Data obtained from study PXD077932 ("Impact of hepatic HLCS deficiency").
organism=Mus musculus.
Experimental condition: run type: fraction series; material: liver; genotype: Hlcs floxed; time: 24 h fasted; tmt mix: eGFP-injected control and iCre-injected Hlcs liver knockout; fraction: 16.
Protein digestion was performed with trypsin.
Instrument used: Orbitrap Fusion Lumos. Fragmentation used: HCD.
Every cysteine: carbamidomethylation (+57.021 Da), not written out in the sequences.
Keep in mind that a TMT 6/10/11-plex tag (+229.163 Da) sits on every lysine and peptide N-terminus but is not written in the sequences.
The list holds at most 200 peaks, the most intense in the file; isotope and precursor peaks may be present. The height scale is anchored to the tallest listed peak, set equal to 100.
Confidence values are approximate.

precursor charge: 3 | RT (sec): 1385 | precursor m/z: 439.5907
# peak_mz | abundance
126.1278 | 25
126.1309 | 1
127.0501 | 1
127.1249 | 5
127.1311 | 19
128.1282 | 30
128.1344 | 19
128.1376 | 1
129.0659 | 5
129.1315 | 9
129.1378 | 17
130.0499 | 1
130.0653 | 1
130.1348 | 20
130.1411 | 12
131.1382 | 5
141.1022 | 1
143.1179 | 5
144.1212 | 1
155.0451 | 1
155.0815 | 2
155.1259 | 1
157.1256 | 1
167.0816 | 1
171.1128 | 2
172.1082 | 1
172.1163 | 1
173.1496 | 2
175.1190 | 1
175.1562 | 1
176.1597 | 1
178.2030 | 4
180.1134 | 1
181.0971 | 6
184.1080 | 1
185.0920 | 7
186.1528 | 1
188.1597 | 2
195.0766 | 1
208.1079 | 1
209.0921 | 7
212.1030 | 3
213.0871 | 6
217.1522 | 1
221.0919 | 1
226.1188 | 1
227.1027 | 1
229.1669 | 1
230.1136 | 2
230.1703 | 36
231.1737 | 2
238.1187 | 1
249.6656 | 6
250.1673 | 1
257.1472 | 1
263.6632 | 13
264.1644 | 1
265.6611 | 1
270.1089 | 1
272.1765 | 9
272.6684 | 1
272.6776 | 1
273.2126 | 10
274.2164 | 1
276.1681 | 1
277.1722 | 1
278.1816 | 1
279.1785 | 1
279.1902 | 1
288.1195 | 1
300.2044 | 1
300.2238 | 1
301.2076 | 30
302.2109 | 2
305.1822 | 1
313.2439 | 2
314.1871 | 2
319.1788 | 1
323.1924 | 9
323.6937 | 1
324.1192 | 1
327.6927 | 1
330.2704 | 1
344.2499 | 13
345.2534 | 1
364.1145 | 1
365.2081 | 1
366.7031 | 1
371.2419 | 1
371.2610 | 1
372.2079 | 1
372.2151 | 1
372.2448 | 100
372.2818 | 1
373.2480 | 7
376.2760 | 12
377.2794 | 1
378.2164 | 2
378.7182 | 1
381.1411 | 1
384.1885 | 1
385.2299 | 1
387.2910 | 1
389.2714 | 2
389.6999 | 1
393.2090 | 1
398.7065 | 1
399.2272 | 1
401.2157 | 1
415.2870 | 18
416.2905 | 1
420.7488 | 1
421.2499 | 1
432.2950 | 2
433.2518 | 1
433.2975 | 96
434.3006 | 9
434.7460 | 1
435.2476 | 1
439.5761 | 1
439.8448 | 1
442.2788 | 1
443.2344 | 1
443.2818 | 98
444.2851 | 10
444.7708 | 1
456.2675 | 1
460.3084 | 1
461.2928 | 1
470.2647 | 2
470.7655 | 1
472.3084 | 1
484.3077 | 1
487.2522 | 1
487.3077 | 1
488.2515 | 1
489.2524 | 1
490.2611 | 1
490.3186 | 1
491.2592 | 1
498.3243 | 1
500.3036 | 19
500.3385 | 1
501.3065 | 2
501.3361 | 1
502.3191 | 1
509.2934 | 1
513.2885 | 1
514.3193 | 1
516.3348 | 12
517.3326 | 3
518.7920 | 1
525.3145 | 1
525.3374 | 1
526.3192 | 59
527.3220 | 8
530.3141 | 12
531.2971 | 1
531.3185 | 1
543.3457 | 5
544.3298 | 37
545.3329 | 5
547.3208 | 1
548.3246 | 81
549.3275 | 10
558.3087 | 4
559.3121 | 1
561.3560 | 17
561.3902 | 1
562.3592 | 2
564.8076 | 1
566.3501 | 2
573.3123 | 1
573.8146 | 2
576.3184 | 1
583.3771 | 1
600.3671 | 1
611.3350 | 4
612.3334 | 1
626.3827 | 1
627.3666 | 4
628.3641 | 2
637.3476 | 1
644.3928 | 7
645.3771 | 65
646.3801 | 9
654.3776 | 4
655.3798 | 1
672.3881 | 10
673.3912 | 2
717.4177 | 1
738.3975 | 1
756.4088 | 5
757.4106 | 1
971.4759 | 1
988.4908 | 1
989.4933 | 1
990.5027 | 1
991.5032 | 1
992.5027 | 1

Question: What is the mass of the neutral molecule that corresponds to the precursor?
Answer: 1315.750 Da, from (m/z − 1.00728) × 3.

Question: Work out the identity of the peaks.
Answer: 376.2760: y(1), 433.2975: y(2), 217.1522: y(2) 2+, 548.3246: y(3), 645.3771: y(4), 323.1924: y(4) 2+, 301.2076: b(1), 372.2448: b(2), 443.2818: b(3), 544.3298: b(4), 672.3881: b(5), 530.3141: y(3)-H2O, 531.2971: y(3)-NH3, 265.6611: y(3)-H2O 2+, 627.3666: y(4)-H2O, 314.1871: y(4)-H2O 2+, 756.4088: y(5)-NH3, 378.2164: y(5)-H2O 2+, 526.3192: b(4)-H2O, 654.3776: b(5)-H2O, 273.2126: a(1), 344.2499: a(2), 415.2870: a(3), 516.3348: a(4), 644.3928: a(5), 185.0920: int PD-CO, 212.1030: int TQ-H2O, 213.0871: int PD, 226.1188: int QP, 230.1136: int TQ, 270.1089: int PDG, 230.1703: whole tag, 126.1278: tag reporter, 126.1309: tag reporter, 127.1249: tag reporter, 127.1311: tag reporter, 128.1282: tag reporter, 128.1344: tag reporter, 128.1376: tag reporter, 129.1315: tag reporter, 129.1378: tag reporter, 130.1348: tag reporter, 130.1411: tag reporter, 131.1382: tag reporter, 231.1737: whole tag 13C, 274.2164: a(1) 13C, 302.2109: b(1) 13C, 323.6937: y(4) 2+ 13C, 345.2534: a(2) 13C, 373.2480: b(2) 13C, 377.2794: y(1) 13C, 378.7182: y(5)-H2O 2+ 13C, 416.2905: a(3) 13C, 434.3006: y(2) 13C, 444.2851: b(3) 13C, 527.3220: b(4)-H2O 13C, 531.3185: y(3)-H2O 13C, 545.3329: b(4) 13C, 549.3275: y(3) 13C, 628.3641: y(4)-H2O 13C, 646.3801: y(4) 13C, 655.3798: b(5)-H2O 13C, 673.3912: b(5) 13C, 757.4106: y(5)-NH3 13C

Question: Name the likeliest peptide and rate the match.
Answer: AAATQPDGK
Chance of being right: 0.99

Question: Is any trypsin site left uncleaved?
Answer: No site was missed.

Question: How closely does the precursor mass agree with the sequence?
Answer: By calculation the m/z is 439.5907, which means an error of +0.1 ppm.

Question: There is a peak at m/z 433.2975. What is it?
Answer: m/z 433.2975 is assigned as y(2), that is, the last 2 residues (GK), charge 1+.

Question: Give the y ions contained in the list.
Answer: y1, y2, y3 and y4.